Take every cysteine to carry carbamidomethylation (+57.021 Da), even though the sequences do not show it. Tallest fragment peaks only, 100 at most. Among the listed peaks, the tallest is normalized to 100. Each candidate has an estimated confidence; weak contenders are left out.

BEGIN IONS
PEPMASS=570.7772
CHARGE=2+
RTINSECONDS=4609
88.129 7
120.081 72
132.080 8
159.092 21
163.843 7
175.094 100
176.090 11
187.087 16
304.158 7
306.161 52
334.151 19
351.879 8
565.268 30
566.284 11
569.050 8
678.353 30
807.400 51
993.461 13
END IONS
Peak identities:
y(2) +ER: 304.158
y(4) +FN: 565.268
y(5) +I: 678.353
y(6) +E: 807.400
y(7) +W: 993.461
b(2) +FW: 334.151
a(2): 306.161
Imm-F: 120.081
Imm-W: 159.092
Best candidate: FWEIFNER - firm, 99%
Molecular formula: C55H73N13O14 | Calculated mass: 1139.5400 Da | Matched intensity: 63% | Cleavages seen: 5 of 7 | Species: Streptococcus pneumoniae

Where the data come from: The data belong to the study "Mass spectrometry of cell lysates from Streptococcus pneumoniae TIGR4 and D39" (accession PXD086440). Species in the dataset: Streptococcus pneumoniae TIGR4 and Streptococcus pneumoniae D39. Sample conditions: strain: TIGR4; genotype: wild type; material: cell lysate; extract: size-exclusion fractions 4-5, >10 kDa, SDS-PAGE band. Protease: trypsin. Instrument = Q Exactive HF.